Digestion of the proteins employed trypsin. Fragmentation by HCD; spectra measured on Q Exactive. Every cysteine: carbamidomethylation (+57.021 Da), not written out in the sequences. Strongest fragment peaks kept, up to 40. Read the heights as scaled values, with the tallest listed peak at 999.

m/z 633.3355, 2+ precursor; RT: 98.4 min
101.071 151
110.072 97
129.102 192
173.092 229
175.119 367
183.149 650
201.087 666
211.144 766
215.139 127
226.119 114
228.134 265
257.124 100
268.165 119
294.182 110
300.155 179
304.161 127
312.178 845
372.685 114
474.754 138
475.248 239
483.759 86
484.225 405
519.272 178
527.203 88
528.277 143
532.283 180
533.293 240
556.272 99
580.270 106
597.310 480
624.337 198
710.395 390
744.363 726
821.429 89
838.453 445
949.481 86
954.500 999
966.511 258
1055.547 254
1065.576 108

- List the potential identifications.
  AEVQQLLGDHR
Reliability: 0.99
Could also be: nothing close

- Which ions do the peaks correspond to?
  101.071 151 Imm-Q
110.072 97 Imm-H
129.102 192 n/a
173.092 229 a2+
175.119 367 y1+
183.149 650 n/a
201.087 666 b2+
211.144 766 n/a
215.139 127 n/a
226.119 114 n/a
228.134 265 int(VQ)
257.124 100 int(QQ)
268.165 119 n/a
294.182 110 n/a
300.155 179 b3+
304.161 127 n/a
312.178 845 y2+
372.685 114 n/a
474.754 138 y8-H2O++
475.248 239 y8-NH3++
483.759 86 y8++
484.225 405 y4+
519.272 178 n/a
527.203 88 n/a
528.277 143 a5+
532.283 180 n/a
533.293 240 y9++
556.272 99 b5+
580.270 106 n/a
597.310 480 y5+
624.337 198 n/a
710.395 390 y6+
744.363 726 n/a
821.429 89 y7-NH3+
838.453 445 y7+
949.481 86 y8-NH3+
954.500 999 n/a
966.511 258 y8+
1055.547 254 n/a
1065.576 108 y9+

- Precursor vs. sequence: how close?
  The m/z should be 633.3335 in theory, so the error is +3.2 ppm.

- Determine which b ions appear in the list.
  b2, b3 and b5.

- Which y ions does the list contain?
  y1, y2, y4, y5, y6, y7, y8 and y9.